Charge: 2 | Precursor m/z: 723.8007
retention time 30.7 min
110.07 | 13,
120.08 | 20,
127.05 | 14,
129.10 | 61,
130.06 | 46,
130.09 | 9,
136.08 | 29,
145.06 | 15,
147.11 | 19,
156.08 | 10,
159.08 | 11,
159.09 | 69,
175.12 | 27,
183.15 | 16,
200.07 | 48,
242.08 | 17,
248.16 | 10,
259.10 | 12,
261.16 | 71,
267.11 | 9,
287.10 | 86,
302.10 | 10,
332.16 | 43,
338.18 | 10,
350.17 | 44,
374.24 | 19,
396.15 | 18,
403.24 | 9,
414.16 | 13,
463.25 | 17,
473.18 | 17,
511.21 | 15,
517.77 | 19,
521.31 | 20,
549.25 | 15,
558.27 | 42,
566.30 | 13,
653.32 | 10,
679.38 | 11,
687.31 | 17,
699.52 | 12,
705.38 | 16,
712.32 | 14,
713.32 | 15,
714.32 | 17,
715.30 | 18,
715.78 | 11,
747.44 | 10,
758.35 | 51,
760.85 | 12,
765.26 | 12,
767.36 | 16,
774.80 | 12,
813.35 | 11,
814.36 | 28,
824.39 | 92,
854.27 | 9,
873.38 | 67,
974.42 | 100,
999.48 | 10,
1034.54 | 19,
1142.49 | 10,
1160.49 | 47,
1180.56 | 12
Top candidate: [Carbamidomethyl]-DNWTDAEGYYR
Match confidence: 55%
Also possible: D[Carbamidomethyl]NWTDAEGYYR (prob. 15%)
Precursor neutral mass: 1445.587 Da
Fragment ions under the best match:
136.08	Imm-Y
145.06	a1
159.09	Imm-W
175.12	y1
259.10	a2
287.10	b2
338.18	y2
473.18	b3
558.27	y4
687.31	y5
758.35	y6
873.38	y7
974.42	y8
1142.49	y9-H2O
1160.49	y9

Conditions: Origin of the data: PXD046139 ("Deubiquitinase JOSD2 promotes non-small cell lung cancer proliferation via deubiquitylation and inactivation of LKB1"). Sample origin: Homo sapiens. The sample: material: cell lysate affinity pull-down. Cleaved with trypsin. Instrument used: Q Exactive Plus. Fragmentation used: HCD.